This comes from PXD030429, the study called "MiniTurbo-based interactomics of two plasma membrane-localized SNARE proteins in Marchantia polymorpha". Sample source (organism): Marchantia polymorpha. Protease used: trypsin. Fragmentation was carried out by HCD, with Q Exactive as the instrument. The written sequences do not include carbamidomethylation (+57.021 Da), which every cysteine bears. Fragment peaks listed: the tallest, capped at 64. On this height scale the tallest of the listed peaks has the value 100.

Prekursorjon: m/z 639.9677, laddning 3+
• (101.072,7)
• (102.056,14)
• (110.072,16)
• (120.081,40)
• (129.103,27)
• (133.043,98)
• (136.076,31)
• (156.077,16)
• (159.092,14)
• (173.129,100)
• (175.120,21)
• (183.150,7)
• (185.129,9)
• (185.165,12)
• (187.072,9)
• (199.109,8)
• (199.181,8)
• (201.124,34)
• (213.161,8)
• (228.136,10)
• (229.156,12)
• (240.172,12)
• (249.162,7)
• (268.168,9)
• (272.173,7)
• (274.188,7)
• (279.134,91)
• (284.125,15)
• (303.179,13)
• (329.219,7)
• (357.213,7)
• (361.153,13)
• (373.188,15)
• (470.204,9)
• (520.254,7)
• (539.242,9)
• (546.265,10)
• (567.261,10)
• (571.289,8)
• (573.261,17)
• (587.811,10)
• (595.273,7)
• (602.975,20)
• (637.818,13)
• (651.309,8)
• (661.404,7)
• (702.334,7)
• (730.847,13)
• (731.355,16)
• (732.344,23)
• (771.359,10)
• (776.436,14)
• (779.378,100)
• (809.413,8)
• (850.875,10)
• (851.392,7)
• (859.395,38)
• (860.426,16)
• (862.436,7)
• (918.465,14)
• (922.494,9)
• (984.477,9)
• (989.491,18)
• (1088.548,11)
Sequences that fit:
#1 SLCPGEWVEKWNEQR | 99%
Modifications: only the fixed ones | Backbone bonds with an ion: 12 of 14 | Measured neutral mass: 1916.881 Da
Annotation: 175.12 is y1 +R | 303.18 is y2 +Q | 546.27 is y4 +NE | 732.34 is y5 +W | 860.43 is y6 +K | 989.49 is y7 +E | 1088.55 is y8 +V | 637.82 is y9(2+) +W | 702.33 is y10(2+) +E | 730.85 is y11(2+) +G | 779.38 is y12(2+) +P | 859.40 is y13(2+) +C | 573.26 is y13(3+) | 201.12 is b2 +SL | 361.15 is b3 +C | 850.88 is y13-NH3(2+) | 173.13 is a2 | 284.13 is internal-PGE | 357.21 is internal-VEK | 470.20 is internal-PGEW | 101.07 is imm. Q | 102.06 is imm. E | 133.04 is imm. C(cam) | 159.09 is imm. W | 731.36 is y11(2+) iso1